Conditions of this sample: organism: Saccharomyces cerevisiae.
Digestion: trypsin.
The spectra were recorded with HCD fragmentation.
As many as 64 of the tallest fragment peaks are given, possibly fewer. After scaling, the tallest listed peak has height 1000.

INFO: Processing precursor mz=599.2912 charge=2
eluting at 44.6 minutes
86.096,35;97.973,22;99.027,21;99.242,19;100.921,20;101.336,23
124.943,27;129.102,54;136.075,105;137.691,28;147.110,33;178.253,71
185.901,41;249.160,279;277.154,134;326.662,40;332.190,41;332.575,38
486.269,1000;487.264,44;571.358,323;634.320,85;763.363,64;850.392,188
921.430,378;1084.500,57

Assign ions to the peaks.
- imm(L/I), 86.096
- y_1-H2O, 129.102
- imm(Y), 136.075
- y_1, 147.110
- a_2, 249.160
- b_2, 277.154
- y_3, 332.190
- y_6, 634.320
- y_7, 763.363
- y_8, 850.392
- y_9, 921.430
- y_10, 1084.500

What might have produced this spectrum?
LYASETSNGQK
Posterior probability: 99%

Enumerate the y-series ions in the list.
y1, y3, y6, y7, y8, y9 and y10.

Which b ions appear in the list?
b2.

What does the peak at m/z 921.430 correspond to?
Ion y_9 is the peak at m/z 921.430: the last 9 residues (ASETSNGQK), charge 1+.

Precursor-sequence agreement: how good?
The expected m/z is 599.2909, making the error +0.4 ppm.